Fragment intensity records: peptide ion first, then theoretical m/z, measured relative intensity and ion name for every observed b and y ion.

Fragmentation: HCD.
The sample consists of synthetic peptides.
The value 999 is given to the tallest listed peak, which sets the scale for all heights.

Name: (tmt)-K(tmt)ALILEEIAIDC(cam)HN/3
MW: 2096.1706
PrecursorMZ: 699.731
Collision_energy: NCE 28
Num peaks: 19
133.061 50 y1
270.120 280 y2
386.278 230 b3++
430.150 480 y3
442.820 280 b4++
499.362 340 b5++
545.177 220 y4
563.884 330 b6++
628.405 699 b7++
658.261 150 y5
684.947 649 b8++
720.466 999 b9++
729.298 160 y6
777.008 330 b10++
834.521 929 b11++
842.383 110 y7
914.536 230 b12++
1213.552 50 y10
1326.636 70 y11

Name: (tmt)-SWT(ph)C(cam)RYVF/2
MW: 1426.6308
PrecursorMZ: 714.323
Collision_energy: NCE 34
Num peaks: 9
166.086 170 y1
265.155 190 y2
317.202 519 b1
500.717 519 b5++
503.282 260 b2
582.249 250 b6++
584.319 160 y4
631.783 320 b7++
744.350 999 y5

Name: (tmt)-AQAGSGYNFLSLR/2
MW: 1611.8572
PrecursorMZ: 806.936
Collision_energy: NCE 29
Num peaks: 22
175.119 839 y1
301.207 999 b1
375.235 170 y3
429.266 999 b2
488.319 100 y4
500.303 769 b3
557.324 300 b4
635.388 140 y5
644.357 240 b5
701.378 170 b6
749.430 110 y6
864.441 280 b7
969.515 220 y8
978.484 490 b8
1056.547 150 y9
1113.569 819 y10
1125.553 390 b9
1184.606 749 y11
1238.637 470 b10
1312.664 789 y12
1325.669 250 b11
1438.753 250 b12

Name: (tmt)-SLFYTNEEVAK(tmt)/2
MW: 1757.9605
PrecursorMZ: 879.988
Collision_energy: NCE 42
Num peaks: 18
317.202 999 b1
376.276 509 y1
430.286 809 b2
447.313 450 y2
546.381 200 y3
577.355 679 b3
675.424 120 y4
740.418 270 b4
804.466 60 y5
841.466 110 b5
918.509 50 y6
955.509 110 b6
1019.557 70 y7
1084.551 110 b7
1182.620 30 y8
1213.594 120 b8
1312.662 30 b9
1329.689 20 y9

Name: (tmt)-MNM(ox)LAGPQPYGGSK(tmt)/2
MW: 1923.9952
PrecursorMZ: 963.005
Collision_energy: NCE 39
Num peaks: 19
361.211 340 b1
376.276 480 y1
463.308 160 y2
475.254 460 b2
520.329 220 y3
560.303 20 y9++
577.351 450 y4
622.289 160 b3
735.373 130 b4
740.414 80 y5
806.410 80 b5
837.467 999 y6
863.432 60 b6
965.525 40 y7
1062.578 140 y8
1088.543 40 b8
1119.600 230 y9
1190.637 120 y10
1303.721 20 y11

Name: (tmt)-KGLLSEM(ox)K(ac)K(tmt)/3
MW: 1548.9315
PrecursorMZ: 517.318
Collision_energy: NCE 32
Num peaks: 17
273.694 100 y2++
347.212 300 y3++
364.747 30 b5++
376.276 999 y1
415.287 140 b2
429.268 50 b6++
455.249 90 y5++
502.786 40 b7++
511.791 40 y6++
528.371 490 b3
546.381 609 y2
641.455 350 b4
693.417 200 y3
728.487 140 b5
822.459 80 y4
857.529 130 b6
909.491 70 y5

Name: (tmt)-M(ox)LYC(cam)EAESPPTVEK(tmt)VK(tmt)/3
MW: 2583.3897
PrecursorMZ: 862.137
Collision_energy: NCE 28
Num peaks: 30
376.276 170 y1
377.206 120 b1
416.805 160 y3++
475.344 90 y2
481.326 50 y4++
490.290 70 b2
530.860 50 y5++
581.384 10 y6++
629.910 70 y7++
653.353 90 b3
678.437 999 y8++
721.953 360 y9++
786.474 60 y10++
813.384 50 b4
821.993 140 y11++
886.514 50 y12++
942.426 70 b5
961.645 80 y4
966.529 80 y13++
1013.463 50 b6
1048.061 50 y14++
1055.534 20 b14++
1060.713 30 y5
1104.603 40 y15++
1142.506 80 b7
1161.761 10 y6
1229.538 110 b8
1258.813 90 y7
1355.866 70 y8
1442.898 10 y9

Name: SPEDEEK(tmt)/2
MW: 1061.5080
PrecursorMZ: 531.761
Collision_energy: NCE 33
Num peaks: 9
185.092 490 b2
314.135 240 b3
376.276 789 y1
429.162 250 b4
488.245 999 y6++
505.318 619 y2
634.361 460 y3
749.388 659 y4
878.430 490 y5

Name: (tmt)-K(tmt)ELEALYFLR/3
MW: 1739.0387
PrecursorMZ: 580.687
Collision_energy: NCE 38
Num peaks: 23
175.119 659 y1
288.203 50 y2
294.218 100 b1++
358.739 410 b2++
415.281 150 b3++
435.271 70 y3
479.802 400 b4++
515.321 579 b5++
571.863 999 b6++
587.428 10 b1
598.335 110 y4
653.395 500 b7++
711.419 60 y5
726.929 110 b8++
782.456 150 y6
783.471 140 b9++
911.499 80 y7
958.597 10 b4
1024.583 70 y8
1029.635 20 b5
1142.719 30 b6
1153.625 50 y9
1305.782 10 b7

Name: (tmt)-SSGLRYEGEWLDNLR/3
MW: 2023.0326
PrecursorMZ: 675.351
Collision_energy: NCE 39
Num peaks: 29
175.119 749 y1
288.203 100 y2
317.202 90 b1
365.724 250 b5++
402.246 999 y3
404.234 80 b2
447.256 20 b6++
461.256 280 b3
511.777 180 b7++
517.273 190 y4
540.288 50 b8++
574.340 160 b4
604.809 470 b9++
630.357 150 y5
697.849 240 b10++
725.857 10 y11++
754.391 70 b11++
782.399 10 y12++
810.910 10 y13++
811.904 460 b12++
816.436 170 y6
854.426 30 y14++
868.926 140 b13++
925.468 60 b14++
945.479 30 y7
1002.500 160 y8
1131.543 50 y9
1208.611 20 b9
1294.606 40 y10

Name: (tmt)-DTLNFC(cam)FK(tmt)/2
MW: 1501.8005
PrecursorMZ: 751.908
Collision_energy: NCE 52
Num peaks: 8
345.197 999 b1
376.276 160 y1
446.245 519 b2
523.344 70 y2
559.329 160 b3
673.372 180 b4
683.375 40 y3
820.440 20 b5